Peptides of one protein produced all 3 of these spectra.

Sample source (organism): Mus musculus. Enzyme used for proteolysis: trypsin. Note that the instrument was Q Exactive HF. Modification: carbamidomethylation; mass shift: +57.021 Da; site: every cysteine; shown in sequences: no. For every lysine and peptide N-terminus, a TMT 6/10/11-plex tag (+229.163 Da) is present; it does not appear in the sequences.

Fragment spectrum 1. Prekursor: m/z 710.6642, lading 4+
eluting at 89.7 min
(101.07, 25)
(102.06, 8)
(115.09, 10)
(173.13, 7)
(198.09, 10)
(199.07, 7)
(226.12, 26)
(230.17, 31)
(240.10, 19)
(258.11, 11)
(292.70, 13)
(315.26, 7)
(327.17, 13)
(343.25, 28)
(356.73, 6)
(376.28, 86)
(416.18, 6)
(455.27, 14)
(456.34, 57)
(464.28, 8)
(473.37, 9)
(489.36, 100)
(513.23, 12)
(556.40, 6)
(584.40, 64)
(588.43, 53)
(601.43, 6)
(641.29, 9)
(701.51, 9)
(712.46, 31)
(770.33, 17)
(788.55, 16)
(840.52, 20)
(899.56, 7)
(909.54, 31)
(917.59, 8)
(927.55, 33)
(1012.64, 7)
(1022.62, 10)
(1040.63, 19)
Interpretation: LLQQQSLPQTGEQELESLVLK
Probability correct: 0.99
Alternatives: none
Fragment annotation:
(101.07, 25) [Imm-Q]
(102.06, 8) [Imm-E]
(115.09, 10) [unassigned]
(173.13, 7) [unassigned]
(198.09, 10) [unassigned]
(199.07, 7) [unassigned]
(226.12, 26) [int. PQ]
(230.17, 31) [whole tag]
(240.10, 19) [int. EQ-H2O]
(258.11, 11) [int. EQ]
(292.70, 13) [unassigned]
(315.26, 7) [a(1)]
(327.17, 13) [int. PQT]
(343.25, 28) [b(1)]
(356.73, 6) [unassigned]
(376.28, 86) [y(1)]
(416.18, 6) [int. QTGE]
(455.27, 14) [unassigned]
(456.34, 57) [b(2)]
(464.28, 8) [unassigned]
(473.37, 9) [unassigned]
(489.36, 100) [y(2)]
(513.23, 12) [int. PQTGE]
(556.40, 6) [a(3)]
(584.40, 64) [b(3)]
(588.43, 53) [y(3)]
(601.43, 6) [unassigned]
(641.29, 9) [int. PQTGEQ]
(701.51, 9) [y(4)]
(712.46, 31) [b(4)]
(770.33, 17) [unassigned]
(788.55, 16) [y(5)]
(840.52, 20) [b(5)]
(899.56, 7) [a(6)]
(909.54, 31) [b(6)-H2O]
(917.59, 8) [y(6)]
(927.55, 33) [b(6)]
(1012.64, 7) [a(7)]
(1022.62, 10) [b(7)-H2O]
(1040.63, 19) [b(7)]

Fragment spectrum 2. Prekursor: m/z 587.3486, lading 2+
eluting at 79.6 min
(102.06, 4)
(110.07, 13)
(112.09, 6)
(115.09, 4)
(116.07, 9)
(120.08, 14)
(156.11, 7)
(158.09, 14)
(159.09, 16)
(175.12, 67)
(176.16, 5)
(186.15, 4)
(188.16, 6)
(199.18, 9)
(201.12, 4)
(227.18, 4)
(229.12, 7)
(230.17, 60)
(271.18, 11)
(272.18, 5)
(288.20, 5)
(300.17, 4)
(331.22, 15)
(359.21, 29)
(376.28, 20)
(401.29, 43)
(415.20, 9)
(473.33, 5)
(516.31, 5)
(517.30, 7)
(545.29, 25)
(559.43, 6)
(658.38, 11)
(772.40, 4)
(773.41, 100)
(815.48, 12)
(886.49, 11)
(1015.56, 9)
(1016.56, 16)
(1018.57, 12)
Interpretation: EWLDLLR
Probability correct: 0.99
Alternatives: none
Fragment annotation:
(102.06, 4) [Imm-E]
(110.07, 13) [unassigned]
(112.09, 6) [Imm-R-NH3]
(115.09, 4) [unassigned]
(116.07, 9) [unassigned]
(120.08, 14) [unassigned]
(156.11, 7) [unassigned]
(158.09, 14) [y(1)-NH3]
(159.09, 16) [Imm-W]
(175.12, 67) [y(1)]
(176.16, 5) [unassigned]
(186.15, 4) [unassigned]
(188.16, 6) [unassigned]
(199.18, 9) [int. LL-CO]
(201.12, 4) [int. LD-CO]
(227.18, 4) [int. LL]
(229.12, 7) [int. LD]
(230.17, 60) [whole tag]
(271.18, 11) [y(2)-NH3]
(272.18, 5) [int. WL-CO]
(288.20, 5) [y(2)]
(300.17, 4) [int. WL]
(331.22, 15) [a(1)]
(359.21, 29) [b(1)]
(376.28, 20) [unassigned]
(401.29, 43) [y(3)]
(415.20, 9) [int. WLD]
(473.33, 5) [unassigned]
(516.31, 5) [y(4)]
(517.30, 7) [a(2)]
(545.29, 25) [b(2)]
(559.43, 6) [unassigned]
(658.38, 11) [b(3)]
(772.40, 4) [unassigned]
(773.41, 100) [b(4)]
(815.48, 12) [y(6)]
(886.49, 11) [b(5)]
(1015.56, 9) [unassigned]
(1016.56, 16) [unassigned]
(1018.57, 12) [unassigned]

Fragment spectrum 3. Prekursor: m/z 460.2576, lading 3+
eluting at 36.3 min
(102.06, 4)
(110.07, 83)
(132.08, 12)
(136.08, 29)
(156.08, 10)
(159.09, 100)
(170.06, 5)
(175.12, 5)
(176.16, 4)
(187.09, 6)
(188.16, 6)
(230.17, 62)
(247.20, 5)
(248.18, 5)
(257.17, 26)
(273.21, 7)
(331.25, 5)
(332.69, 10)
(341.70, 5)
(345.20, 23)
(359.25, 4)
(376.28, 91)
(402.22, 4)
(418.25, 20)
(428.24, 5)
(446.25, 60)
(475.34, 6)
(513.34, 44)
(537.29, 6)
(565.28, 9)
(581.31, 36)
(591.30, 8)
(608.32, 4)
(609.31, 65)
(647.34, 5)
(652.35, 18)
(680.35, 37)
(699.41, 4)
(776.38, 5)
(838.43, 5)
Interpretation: DTYAWHK
Probability correct: 0.99
Alternatives: none
Fragment annotation:
(102.06, 4) [unassigned]
(110.07, 83) [Imm-H]
(132.08, 12) [unassigned]
(136.08, 29) [Imm-Y]
(156.08, 10) [unassigned]
(159.09, 100) [Imm-W]
(170.06, 5) [unassigned]
(175.12, 5) [unassigned]
(176.16, 4) [unassigned]
(187.09, 6) [unassigned]
(188.16, 6) [unassigned]
(230.17, 62) [whole tag]
(247.20, 5) [unassigned]
(248.18, 5) [unassigned]
(257.17, 26) [y(2) 2+]
(273.21, 7) [unassigned]
(331.25, 5) [unassigned]
(332.69, 10) [unassigned]
(341.70, 5) [y(3)-NH3 2+]
(345.20, 23) [b(1)]
(359.25, 4) [y(1)-NH3]
(376.28, 91) [y(1)]
(402.22, 4) [unassigned]
(418.25, 20) [a(2)]
(428.24, 5) [b(2)-H2O]
(446.25, 60) [b(2)]
(475.34, 6) [unassigned]
(513.34, 44) [y(2)]
(537.29, 6) [unassigned]
(565.28, 9) [unassigned]
(581.31, 36) [a(3)]
(591.30, 8) [b(3)-H2O]
(608.32, 4) [unassigned]
(609.31, 65) [b(3)]
(647.34, 5) [unassigned]
(652.35, 18) [a(4)]
(680.35, 37) [b(4)]
(699.41, 4) [y(3)]
(776.38, 5) [unassigned]
(838.43, 5) [unassigned]

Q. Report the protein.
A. Phosphatidylinositol 3,4,5-trisphosphate 5-phosphatase 2 (Inppl1, Q6P549).

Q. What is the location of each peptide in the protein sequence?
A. LLQQQSLPQTGEQELESLVLK (247-267), EWLDLLR (481-487), DTYAWHK (670-676).

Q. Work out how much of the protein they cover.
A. Sequence coverage is 3% (35 of 1257 residues).